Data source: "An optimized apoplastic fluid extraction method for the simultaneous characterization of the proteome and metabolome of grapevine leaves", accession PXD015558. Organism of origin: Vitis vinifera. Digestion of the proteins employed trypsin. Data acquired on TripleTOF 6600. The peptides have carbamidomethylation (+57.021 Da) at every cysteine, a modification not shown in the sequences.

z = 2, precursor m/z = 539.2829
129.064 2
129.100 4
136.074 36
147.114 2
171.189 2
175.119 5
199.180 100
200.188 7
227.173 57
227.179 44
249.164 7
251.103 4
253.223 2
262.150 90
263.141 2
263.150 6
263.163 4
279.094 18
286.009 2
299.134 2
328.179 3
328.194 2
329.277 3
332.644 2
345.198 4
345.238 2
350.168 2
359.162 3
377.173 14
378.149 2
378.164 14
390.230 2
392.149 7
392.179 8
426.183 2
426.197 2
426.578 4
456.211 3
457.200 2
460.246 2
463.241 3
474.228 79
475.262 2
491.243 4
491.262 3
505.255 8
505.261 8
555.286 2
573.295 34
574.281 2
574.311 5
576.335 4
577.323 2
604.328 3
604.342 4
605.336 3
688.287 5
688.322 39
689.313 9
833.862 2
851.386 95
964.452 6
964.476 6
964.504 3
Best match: LLYDVPN(+0.98)SR (confidence 99%)
PTMs: deamidation on N7
Formula: C48H76N12O16
Calculated monoisotopic mass: 1076.5502 Da
Error: +0.9 ppm
Matched intensity: 79%
Backbone bonds with an ion: 8 of 8
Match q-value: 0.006
Precursor neutral mass: 1076.551 Da
Residues the ladder does not order: none
Labelled peaks: immonium Y = 136.07; y_1 = 175.12; a_2 = 199.18; b_2 = 227.17; int YD-CO = 251.10; y_2 = 262.15; y_2 M+1 = 263.15; int YD = 279.09; y_3-H2O = 359.16; y_3 = 377.17; int YDV = 378.16; b_3 = 390.23; int LYD = 392.18; y_7^2 = 426.20; y_4-H2O = 456.21; y_4-NH3 = 457.20; y_4 = 474.23; int LYDV = 491.24; b_4 = 505.26; y_5-H2O = 555.29; y_5 = 573.30; a_5 = 576.34; b_5 = 604.33; y_6 = 688.32; y_7 = 851.39; y_8 = 964.48